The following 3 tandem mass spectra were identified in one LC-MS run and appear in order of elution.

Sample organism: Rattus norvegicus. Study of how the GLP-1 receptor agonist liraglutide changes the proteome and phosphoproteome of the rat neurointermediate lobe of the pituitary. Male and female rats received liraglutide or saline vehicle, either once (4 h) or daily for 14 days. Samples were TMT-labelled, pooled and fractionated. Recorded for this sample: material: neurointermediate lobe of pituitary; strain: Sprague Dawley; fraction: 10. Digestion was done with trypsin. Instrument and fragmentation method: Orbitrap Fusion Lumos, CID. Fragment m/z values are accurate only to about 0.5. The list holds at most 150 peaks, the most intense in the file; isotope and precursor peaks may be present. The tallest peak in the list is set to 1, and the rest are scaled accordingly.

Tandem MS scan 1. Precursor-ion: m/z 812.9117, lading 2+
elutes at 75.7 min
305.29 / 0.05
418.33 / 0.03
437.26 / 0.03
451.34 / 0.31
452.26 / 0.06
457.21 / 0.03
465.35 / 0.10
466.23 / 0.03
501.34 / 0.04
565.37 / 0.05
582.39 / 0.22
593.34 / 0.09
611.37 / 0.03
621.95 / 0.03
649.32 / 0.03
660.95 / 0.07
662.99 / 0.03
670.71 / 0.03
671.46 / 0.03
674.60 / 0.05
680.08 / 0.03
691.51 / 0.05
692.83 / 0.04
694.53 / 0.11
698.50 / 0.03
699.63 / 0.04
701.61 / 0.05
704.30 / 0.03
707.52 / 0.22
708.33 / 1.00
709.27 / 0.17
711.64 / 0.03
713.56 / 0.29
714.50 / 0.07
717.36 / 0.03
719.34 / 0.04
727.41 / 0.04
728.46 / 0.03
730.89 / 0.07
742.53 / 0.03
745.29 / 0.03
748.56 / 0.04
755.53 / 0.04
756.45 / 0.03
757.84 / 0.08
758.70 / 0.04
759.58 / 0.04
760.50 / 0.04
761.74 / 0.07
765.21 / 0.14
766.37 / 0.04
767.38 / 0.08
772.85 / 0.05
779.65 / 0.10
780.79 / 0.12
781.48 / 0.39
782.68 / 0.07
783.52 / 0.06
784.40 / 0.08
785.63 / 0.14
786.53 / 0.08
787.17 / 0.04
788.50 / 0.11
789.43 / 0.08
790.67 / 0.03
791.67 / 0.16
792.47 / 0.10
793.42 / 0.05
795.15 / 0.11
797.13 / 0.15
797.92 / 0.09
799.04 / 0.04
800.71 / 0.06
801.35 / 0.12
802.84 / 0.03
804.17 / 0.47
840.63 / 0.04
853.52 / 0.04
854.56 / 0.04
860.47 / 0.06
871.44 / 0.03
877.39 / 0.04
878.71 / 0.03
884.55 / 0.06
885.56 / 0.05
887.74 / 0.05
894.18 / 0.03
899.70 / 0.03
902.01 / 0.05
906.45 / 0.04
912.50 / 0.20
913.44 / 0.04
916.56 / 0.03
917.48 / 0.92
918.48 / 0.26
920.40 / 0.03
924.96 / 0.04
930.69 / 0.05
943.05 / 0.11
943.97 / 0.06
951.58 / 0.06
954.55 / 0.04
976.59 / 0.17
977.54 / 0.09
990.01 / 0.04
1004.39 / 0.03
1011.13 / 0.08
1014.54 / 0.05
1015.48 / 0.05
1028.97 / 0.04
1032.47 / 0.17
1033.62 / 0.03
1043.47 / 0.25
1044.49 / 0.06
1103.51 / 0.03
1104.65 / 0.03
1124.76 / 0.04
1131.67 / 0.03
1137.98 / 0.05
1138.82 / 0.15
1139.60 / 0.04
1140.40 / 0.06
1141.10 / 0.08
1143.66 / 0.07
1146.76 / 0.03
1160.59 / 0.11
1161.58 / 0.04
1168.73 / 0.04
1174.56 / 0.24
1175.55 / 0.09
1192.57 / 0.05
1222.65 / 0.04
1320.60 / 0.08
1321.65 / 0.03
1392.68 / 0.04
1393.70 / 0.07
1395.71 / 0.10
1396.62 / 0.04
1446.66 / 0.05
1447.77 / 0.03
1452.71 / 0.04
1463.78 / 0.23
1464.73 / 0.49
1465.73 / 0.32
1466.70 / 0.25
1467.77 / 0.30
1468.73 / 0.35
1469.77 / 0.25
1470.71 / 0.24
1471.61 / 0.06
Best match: [TMTpro]-C[Carbamidomethyl]QDGFMMK[TMTpro]
Reliability: 99%
Other contenders: none close
Mods: a TMTpro tag on the N-terminus, carbamidomethylation on C1 and a TMTpro tag on K8
Theoretical neutral mass: 1623.8068 Da
Order not shown by the fragments: none
Marked peaks:
y1+: 451.34
y2+: 582.39
y3+: 713.56
y4+: 860.47
y5+: 917.48
y6+: 1032.47
y7+: 1160.59
b1+: 465.35
b2+: 593.34
b3+: 708.33
b5+: 912.50
b6+: 1043.47
b7+: 1174.56
y6-H2O+: 1014.54
a1+: 437.26
parent-H2O++: 804.17
y1+ isotope: 452.26
b1+ isotope: 466.23
b3+ isotope: 709.27
y3+ isotope: 714.50
b5+ isotope: 913.44
y5+ isotope: 918.48
y6+ isotope: 1033.62
b6+ isotope: 1044.49
y7+ isotope: 1161.58
b7+ isotope: 1175.55

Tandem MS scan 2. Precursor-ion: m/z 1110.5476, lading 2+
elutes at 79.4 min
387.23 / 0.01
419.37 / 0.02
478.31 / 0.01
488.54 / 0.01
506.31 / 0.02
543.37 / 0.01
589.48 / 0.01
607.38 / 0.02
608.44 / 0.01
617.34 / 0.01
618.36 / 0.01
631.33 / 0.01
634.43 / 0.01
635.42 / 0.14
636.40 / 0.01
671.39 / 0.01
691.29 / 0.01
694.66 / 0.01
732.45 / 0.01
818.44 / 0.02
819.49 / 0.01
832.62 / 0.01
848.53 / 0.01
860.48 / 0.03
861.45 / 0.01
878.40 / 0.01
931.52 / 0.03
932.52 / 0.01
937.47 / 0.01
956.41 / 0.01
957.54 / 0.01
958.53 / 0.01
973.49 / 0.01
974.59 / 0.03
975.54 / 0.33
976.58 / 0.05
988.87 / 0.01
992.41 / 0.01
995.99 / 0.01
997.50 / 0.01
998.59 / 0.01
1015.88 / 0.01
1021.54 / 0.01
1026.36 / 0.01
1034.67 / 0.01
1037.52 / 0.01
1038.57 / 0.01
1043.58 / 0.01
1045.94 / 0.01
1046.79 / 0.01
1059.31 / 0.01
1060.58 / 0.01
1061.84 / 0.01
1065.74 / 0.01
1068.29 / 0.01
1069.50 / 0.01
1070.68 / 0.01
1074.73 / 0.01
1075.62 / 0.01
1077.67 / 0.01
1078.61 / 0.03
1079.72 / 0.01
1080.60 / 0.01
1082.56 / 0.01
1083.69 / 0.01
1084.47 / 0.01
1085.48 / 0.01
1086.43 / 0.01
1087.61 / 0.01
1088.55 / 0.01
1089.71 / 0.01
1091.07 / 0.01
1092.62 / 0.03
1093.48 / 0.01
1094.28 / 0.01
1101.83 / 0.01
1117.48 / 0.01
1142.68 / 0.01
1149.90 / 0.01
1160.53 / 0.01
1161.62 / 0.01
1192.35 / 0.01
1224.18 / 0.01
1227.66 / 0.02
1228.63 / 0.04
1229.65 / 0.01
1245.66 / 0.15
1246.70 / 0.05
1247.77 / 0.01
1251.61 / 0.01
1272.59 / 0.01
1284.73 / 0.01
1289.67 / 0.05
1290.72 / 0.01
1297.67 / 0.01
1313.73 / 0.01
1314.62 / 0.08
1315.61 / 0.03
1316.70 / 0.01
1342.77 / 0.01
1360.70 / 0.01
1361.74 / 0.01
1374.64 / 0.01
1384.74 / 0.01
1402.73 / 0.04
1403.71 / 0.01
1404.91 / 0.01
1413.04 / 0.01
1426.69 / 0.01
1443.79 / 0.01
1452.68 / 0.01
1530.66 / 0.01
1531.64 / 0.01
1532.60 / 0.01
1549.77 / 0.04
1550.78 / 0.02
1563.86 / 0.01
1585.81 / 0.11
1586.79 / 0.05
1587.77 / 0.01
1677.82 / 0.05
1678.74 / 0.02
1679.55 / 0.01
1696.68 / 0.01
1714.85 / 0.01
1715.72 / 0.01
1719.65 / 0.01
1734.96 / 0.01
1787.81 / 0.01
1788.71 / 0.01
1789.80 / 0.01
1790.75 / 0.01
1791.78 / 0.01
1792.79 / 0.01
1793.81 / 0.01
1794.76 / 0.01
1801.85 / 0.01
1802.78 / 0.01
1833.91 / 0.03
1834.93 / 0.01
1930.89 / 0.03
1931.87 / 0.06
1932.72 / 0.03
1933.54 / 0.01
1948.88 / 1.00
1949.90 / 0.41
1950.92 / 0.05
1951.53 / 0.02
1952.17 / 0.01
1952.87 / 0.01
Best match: [TMTpro]-NSEPQDQGELFQGVDPR
Reliability: 99%
Other contenders: none close
Mods: a TMTpro tag on the N-terminus
Theoretical neutral mass: 2219.0779 Da
Order not shown by the fragments: N1-E3, P4-Q5, Q7-E9, G13-V14, P16-R17
Marked peaks:
y7+: 818.44
y8+: 931.52
y11+: 1245.66
y14+: 1585.81
b3+: 635.42
b5+: 860.48
b6+: 975.54
b9+: 1289.67
b10+: 1402.73
b11+: 1549.77
b12+: 1677.82
b14+: 1833.91
b15+: 1948.88
y11-H2O+: 1227.66
y11-NH3+: 1228.63
b15-H2O+: 1930.89
b15-NH3+: 1931.87
b3+ isotope: 636.40
y7+ isotope: 819.49
b5+ isotope: 861.45
y8+ isotope: 932.52
b6+ isotope: 976.58
y11-NH3+ isotope: 1229.65
y11+ isotope: 1246.70
b9+ isotope: 1290.72
b10+ isotope: 1403.71
b11+ isotope: 1550.78
y14+ isotope: 1586.79
b12+ isotope: 1678.74
b14+ isotope: 1834.93
b15-NH3+ isotope: 1932.72
b15+ isotope: 1949.90

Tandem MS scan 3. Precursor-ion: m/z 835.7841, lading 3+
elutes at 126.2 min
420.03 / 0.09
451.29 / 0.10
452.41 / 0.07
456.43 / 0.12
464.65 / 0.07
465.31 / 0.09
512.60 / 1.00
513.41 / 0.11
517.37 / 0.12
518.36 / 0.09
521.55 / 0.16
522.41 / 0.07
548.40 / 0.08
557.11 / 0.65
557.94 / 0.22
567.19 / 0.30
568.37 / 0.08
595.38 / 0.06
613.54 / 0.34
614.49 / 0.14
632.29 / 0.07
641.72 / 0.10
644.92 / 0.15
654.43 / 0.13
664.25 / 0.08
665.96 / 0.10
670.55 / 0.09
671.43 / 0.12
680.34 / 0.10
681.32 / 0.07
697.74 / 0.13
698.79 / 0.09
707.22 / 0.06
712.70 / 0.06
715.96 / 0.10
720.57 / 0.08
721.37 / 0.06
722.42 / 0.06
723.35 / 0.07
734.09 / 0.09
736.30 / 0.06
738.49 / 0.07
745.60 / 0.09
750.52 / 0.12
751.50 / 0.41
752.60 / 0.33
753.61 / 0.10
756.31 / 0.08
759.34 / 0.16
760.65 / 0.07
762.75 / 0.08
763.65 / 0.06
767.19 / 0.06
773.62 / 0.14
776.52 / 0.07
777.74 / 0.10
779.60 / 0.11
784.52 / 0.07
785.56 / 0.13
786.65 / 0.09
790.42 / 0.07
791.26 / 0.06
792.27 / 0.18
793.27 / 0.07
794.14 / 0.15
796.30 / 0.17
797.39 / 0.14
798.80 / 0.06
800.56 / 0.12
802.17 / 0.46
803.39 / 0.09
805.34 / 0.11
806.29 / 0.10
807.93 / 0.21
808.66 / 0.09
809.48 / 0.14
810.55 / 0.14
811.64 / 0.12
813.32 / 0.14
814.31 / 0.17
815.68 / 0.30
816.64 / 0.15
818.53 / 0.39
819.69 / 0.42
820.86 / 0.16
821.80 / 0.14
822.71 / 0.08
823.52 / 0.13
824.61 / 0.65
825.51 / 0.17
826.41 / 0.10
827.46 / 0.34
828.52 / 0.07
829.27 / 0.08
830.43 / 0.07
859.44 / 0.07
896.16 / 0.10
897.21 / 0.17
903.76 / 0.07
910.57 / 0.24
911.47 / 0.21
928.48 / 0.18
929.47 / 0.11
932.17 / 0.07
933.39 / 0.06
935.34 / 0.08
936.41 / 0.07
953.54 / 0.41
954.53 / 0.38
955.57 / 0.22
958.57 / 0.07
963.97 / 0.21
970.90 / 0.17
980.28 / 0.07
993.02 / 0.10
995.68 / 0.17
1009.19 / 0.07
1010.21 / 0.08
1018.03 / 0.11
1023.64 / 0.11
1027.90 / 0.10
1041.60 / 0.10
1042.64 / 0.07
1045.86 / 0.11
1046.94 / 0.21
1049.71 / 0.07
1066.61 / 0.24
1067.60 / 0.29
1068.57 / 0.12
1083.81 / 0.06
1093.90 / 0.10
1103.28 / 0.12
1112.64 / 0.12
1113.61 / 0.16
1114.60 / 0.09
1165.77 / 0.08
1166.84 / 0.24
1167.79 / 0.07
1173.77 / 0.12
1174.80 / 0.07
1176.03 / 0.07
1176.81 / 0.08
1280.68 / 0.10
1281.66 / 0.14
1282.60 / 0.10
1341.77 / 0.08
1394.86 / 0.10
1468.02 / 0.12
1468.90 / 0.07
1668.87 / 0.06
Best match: [TMTpro]-FDPYTLAIDVLDSPHTIQR
Reliability: 99%
Other contenders: none close
Mods: a TMTpro tag on the N-terminus
Theoretical neutral mass: 2504.3236 Da
Order not shown by the fragments: F1-Y4, D9-V10, D12-S13, I17-R19
Marked peaks:
y4+: 517.37
y5+: 654.43
y6+: 751.50
y8+: 953.54
y9+: 1066.61
y11+: 1280.68
b4+: 827.46
b5+: 928.48
b6+: 1041.60
b7+: 1112.64
b8++: 613.54
b10++: 720.57
b16++: 1045.86
b4-H2O+: 809.48
b4+ isotope: 828.52
b5+ isotope: 929.47
b6+ isotope: 1042.64